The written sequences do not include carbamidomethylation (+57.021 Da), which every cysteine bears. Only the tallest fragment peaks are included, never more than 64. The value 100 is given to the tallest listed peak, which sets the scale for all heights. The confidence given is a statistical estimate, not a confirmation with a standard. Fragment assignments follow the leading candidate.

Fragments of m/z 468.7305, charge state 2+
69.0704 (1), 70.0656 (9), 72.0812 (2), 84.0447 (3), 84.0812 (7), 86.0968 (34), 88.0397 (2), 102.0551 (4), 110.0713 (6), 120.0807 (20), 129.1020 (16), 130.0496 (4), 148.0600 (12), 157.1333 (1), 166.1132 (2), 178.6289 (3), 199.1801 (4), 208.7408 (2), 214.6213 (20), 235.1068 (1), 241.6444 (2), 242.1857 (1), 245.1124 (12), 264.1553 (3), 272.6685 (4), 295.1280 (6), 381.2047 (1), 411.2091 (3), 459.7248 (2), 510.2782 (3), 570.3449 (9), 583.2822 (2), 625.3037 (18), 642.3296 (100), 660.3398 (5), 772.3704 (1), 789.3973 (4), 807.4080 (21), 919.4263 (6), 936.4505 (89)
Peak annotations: b5 (642.3296), prec (936.4505), immonium F (120.0807), b5-NH3 (625.3037), y1 (148.0600), y2 (295.1280), b6 (789.3973), immonium E (102.0551), y1-H2O (130.0496), immonium E-H2O (84.0447), b4++ (264.1553), b4-NH3 (510.2782), b3-NH3 (411.2091), immonium V (72.0812), immonium D (88.0397), prec-H2O++ (459.7248), b6-NH3 (772.3704)
Sequence: RRDVDFE [probable]
Calculated mass: 935.4461 Da
Precursor mass error: +0.4 ppm
Cleavages seen: 3 of 6
Protein: T-complex protein 1 subunit epsilon (CCT5, P48643)
Position in protein: 201-207
Measured neutral mass: 935.446 Da

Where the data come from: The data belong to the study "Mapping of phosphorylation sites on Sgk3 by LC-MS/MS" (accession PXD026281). Origin (species): Homo sapiens. The study maps phosphorylation sites on recombinant human Sgk3 kinase purified from two expression hosts, insect Sf9 cells and human HEK 293T cells, to check stimulation loop, turn motif and hydrophobic motif phosphorylation. Each purified protein was digested with GluC and analysed by LC-MS/MS. The sample: strain: HEK 293T cells (expression host); material: purified recombinant Sgk3 protein; extract: GluC digest. The proteins were cleaved with Glu-C. Instrument used: Q Exactive. Peaks come from MaxQuant's processed lists, in which most multiply charged fragments are given as 1+.